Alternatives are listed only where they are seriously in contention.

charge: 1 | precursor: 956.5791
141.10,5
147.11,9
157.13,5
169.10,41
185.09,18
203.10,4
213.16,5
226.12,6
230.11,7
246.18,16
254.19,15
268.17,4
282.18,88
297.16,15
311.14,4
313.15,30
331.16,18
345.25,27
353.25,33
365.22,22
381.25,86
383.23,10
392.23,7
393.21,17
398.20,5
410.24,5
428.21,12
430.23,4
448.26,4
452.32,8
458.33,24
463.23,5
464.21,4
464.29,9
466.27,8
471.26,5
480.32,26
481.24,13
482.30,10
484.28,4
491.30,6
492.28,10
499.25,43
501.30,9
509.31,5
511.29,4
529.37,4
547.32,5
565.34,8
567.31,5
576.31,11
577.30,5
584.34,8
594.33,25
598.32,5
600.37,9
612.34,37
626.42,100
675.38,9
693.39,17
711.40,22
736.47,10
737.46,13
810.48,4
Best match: TTQPAIVVK
Confidence: very high
Theoretical neutral mass: 955.5702 Da
Mass error: +1.7 ppm
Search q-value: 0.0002
Protein match: F-box only protein 2 (FBXO2, Q9UK22)
Organism: Homo sapiens
Measured neutral mass: 955.572 Da
Stretches of unproven order: none
Fragment ions: y1 = 147.11; y2 = 246.18; y3 = 345.25; y4 = 458.33; y5 = 529.37; y6 = 626.42; b2 = 203.10; b3 = 331.16; b4 = 428.21; b5 = 499.25; b6 = 612.34; b7 = 711.40; b8 = 810.48; y7-NH3 = 737.46; b5-H2O = 481.24; b6-H2O = 594.33; b7-H2O = 693.39; a5 = 471.26; a6 = 584.34; PAI internal = 282.18; QPA internal = 297.16; PAIV internal = 381.25; TQPA internal = 398.20; QPAI internal = 410.24; PAIVV internal = 480.32

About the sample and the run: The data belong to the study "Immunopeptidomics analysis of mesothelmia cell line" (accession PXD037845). Taxon: Homo sapiens. Undigested sample; no protease applied. MS/MS acquired on Orbitrap Fusion.